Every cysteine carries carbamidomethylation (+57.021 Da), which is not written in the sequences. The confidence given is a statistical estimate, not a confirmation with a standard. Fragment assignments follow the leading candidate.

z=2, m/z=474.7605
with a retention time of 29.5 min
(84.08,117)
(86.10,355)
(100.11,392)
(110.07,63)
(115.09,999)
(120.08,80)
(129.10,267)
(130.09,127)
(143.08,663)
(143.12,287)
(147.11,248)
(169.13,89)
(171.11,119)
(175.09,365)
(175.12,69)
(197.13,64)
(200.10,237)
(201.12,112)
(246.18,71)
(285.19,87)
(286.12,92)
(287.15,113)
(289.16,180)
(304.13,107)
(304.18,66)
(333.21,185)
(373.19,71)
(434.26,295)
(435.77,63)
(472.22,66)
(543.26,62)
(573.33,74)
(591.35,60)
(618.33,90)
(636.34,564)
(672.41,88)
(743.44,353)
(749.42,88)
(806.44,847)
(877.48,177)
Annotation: 147.11 (y1 +K), 246.18 (y2 +V), 333.21 (y3 +S), 434.26 (y4 +T), 636.34 (y5 +W[Oxidation]), 749.42 (y6 +L), 806.44 (y7 +G), 877.48 (y8 +A), 143.08 (b2 +AA), 200.10 (b3 +G), 129.10 (y1-H2O), 130.09 (y1-NH3), 618.33 (y5-H2O), 115.09 (a2), 143.12 (int GL-CO), 171.11 (int GL), 286.12 (int W[Oxidation]T-H2O), 304.13 (int W[Oxidation]T), 373.19 (int GLW[Oxidation]), 84.08 (Imm-K-NH3), 86.10 (Imm-L/I)
Peptide call: AAGLW[Oxidation]TSVK (90%)
PTMs: oxidation on W5
Formula: C43H69N11O13
Monoisotopic mass: 947.5076 Da
Precursor mass error: -1.2 ppm
Share of listed intensity explained: 71%
Backbone bonds with an ion: 8 of 8
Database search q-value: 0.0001

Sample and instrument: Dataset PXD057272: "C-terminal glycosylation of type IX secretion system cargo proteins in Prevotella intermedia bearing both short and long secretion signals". Species of origin: Prevotella intermedia ATCC 25611 = DSM 20706. Sample conditions: strain: ATCC 25611; medium: brain-heart infusion and tryptic soy broth with hemin, vitamin K and cysteine; time: 24 h growth. Digestion was done with trypsin. MS instrument: Orbitrap Fusion Lumos.